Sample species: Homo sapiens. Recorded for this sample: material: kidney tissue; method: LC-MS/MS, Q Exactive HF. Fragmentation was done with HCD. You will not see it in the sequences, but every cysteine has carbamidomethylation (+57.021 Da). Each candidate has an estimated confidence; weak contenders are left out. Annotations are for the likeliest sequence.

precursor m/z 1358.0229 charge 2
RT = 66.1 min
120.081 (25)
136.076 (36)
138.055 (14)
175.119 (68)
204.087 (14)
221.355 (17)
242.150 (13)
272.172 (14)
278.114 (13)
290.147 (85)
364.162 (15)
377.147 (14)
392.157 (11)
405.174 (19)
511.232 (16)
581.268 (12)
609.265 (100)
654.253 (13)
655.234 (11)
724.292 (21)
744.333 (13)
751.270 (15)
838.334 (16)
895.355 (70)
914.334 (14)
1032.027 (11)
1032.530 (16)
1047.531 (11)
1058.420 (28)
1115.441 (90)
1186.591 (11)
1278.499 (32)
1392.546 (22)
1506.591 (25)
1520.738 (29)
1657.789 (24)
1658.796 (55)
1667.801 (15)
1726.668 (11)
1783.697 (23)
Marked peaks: 120.081 [immonium F], 136.076 [immonium Y], 175.119 [y1], 278.114 [b3], 290.147 [y2], 364.162 [a5], 377.147 [int. GGFD], 392.157 [b5], 405.174 [y3], 609.265 [y5], 654.253 [b7], 724.292 [y6], 751.270 [b8-H2O], 838.334 [y7], 895.355 [y8], 914.334 [b9-H2O], 1058.420 [y9], 1115.441 [y10], 1278.499 [y11], 1392.546 [y12], 1506.591 [y13], 1726.668 [y15], 1783.697 [y16]
Peptide call: GGYGGFDDYGGYNNYGYGNDGFDDR
Probability: 99%
Modifications: none; Theoretical neutral mass: 2714.0218 Da; Precursor mass error: +3.5 ppm; Share of listed intensity explained: 72%; Bond coverage: 17 of 24; From protein: Heterogeneous nuclear ribonucleoprotein H3 (HNRNPH3, P31942); Residues: 145-169; Observed mass: 2714.031 Da; Order not shown by the fragments: G1-Y3, F6-D7, D8-Y9, G11-Y12, G21-F22